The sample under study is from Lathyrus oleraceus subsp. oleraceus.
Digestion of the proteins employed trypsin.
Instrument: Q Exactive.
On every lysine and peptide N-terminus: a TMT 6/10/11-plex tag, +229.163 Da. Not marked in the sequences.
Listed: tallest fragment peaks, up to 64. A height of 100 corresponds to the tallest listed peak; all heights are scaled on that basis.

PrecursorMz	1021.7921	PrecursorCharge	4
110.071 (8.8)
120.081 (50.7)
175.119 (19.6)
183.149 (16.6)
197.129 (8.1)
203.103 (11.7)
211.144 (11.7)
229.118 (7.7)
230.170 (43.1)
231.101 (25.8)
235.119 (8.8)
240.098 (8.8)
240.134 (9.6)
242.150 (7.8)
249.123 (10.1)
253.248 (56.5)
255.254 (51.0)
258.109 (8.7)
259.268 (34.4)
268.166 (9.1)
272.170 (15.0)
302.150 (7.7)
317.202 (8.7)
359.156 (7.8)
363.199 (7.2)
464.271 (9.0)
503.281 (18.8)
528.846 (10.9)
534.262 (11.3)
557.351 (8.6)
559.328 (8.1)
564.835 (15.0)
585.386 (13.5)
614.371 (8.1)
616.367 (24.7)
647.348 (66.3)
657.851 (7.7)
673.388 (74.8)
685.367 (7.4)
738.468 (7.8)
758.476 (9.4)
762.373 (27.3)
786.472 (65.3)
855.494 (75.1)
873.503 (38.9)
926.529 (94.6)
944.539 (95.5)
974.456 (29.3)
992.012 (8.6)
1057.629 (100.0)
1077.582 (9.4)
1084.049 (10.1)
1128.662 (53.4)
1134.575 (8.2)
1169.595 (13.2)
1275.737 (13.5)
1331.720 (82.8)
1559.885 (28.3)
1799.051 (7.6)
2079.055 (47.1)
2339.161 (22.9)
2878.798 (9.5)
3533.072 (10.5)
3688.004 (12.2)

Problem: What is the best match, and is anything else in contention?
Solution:
  SWLGISALAFTEQIATSPLYTASDKPN[Deamidated]DIGNSTR: 0.98

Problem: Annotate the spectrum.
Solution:
120.08 → imm F
175.12 → y_1
183.15 → int. PL-28
211.14 → int. PL
229.12 → int. DI
230.17 → tag ion
240.10 → int. EQ-18
242.15 → int. QI
249.12 → int. FT
258.11 → int. EQ
317.20 → b_1
359.16 → int. TEQ
363.20 → y_3
503.28 → b_2
534.26 → y_5
616.37 → b_3
647.35 → y_6
657.85 → y_10-17(2+)
673.39 → b_4
685.37 → int. DKPN[Deamidated]
758.48 → a_5
762.37 → y_7
786.47 → b_5
855.49 → b_6-18
873.50 → b_6
926.53 → b_7-18
944.54 → b_7
974.46 → y_9
1057.63 → b_8
1128.66 → b_9
1169.60 → y_20(2+)
1275.74 → b_10
1331.72 → y_10
2079.06 → y_17

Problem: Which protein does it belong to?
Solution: CBS domain-containing protein (KIW84_058323, A0A9D4X4N2, Pisum sativum), residues 296 to 329.

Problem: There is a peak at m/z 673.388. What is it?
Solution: The peak at m/z 673.388 belongs to b_4, i.e. the first 4 residues (SWLG), charge 1+.

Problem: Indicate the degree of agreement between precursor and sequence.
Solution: Since the calculated m/z is 1021.7874, the error works out to +4.6 ppm.

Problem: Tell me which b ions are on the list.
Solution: b1, b2, b3, b4, b5, b6, b7, b8, b9 and b10.